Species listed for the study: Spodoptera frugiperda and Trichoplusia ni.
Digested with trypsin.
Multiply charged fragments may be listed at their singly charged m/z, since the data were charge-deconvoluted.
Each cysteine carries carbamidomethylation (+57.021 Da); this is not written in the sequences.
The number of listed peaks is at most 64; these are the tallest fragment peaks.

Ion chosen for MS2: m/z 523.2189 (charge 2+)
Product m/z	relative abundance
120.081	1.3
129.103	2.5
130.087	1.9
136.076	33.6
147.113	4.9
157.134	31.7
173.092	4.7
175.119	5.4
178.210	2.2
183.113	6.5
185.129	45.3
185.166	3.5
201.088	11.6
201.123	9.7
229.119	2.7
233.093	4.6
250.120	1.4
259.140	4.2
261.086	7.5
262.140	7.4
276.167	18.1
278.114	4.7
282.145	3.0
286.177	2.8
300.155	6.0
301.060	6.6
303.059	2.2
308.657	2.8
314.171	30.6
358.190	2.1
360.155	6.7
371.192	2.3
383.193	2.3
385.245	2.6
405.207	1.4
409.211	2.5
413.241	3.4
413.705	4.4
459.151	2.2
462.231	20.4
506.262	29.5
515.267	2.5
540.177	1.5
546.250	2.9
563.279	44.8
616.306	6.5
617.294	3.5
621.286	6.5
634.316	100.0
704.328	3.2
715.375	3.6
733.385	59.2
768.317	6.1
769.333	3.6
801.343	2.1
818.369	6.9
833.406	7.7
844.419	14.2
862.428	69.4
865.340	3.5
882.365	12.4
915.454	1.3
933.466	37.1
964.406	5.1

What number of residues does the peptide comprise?
It contains 8 residues.

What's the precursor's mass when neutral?
Take the m/z, subtract 1.00728, multiply what remains by 2, and you get 1044.423 Da.

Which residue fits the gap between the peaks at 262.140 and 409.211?
Subtraction gives 147.071, which matches the residue mass of phenylalanine (F) (147.068).

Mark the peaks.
[(147.113, "y1"), (262.140, "y2"), (409.211, "y3"), (506.262, "y4"), (621.286, "y5"), (768.317, "y6"), (882.365, "y7"), (278.114, "b2"), (540.177, "b4"), (129.103, "y1-H2O"), (130.087, "y1-NH3"), (704.328, "y6-CH4SO"), (818.369, "y7-CH4SO"), (865.340, "y7-NH3"), (261.086, "b2-NH3"), (250.120, "a2"), (120.081, "imm(F)"), (136.076, "imm(Y)")]

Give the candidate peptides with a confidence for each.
{"YNM[Oxidation]DPFDK": "99%"}